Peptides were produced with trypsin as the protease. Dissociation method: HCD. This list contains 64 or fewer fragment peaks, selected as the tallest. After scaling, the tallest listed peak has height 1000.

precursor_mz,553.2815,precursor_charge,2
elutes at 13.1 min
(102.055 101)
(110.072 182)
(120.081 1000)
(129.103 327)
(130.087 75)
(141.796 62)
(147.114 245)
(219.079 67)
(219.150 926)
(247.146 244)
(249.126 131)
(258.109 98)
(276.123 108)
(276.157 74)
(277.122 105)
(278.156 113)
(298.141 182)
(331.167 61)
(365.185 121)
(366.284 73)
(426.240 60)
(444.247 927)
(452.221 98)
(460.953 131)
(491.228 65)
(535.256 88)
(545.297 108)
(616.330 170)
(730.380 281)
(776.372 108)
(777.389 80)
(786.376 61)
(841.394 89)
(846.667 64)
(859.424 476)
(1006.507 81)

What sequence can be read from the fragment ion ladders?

Neutral precursor mass: 1104.548 Da, from m/z 553.2815 at charge 2+.

The y series is read from the C-terminus and starts from water plus a proton (19.018):
y1 147.114: +128.096 = K
y2 276.157: +129.043 = E
y4 444.247: +168.090 = maybe A + P; order not shown
y5 545.297: +101.050 = T
y6 616.330: +71.033 = A
y7 730.380: +114.050 = N
y8 859.424: +129.044 = E
Beyond the last y ion, up to the whole peptide (MH+): 246.13 = maybe F + V; order not shown

What the steps support is (246.13 Da)ENAT(168.090 Da)EK; they leave the rest open.

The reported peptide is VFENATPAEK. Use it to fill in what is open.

The gap of 246.13 is VF, calculated 246.137.
The gap of 168.090 is PA, calculated 168.090.
Calculated mass 1104.545 Da; observed 1104.548 Da.

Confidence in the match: near certain, 99%
Annotation: 147.114 y1+; 276.157 y2+; 444.247 y4+; 545.297 y5+; 616.330 y6+; 730.380 y7+; 859.424 y8+; 247.146 b2+; 129.103 y1-H2O+; 130.087 y1-NH3+; 426.240 y4-H2O+; 219.150 a2+; 249.126 internal FE-CO; 277.122 internal FE; 298.141 internal PAE; 102.055 immonium E; 120.081 immonium F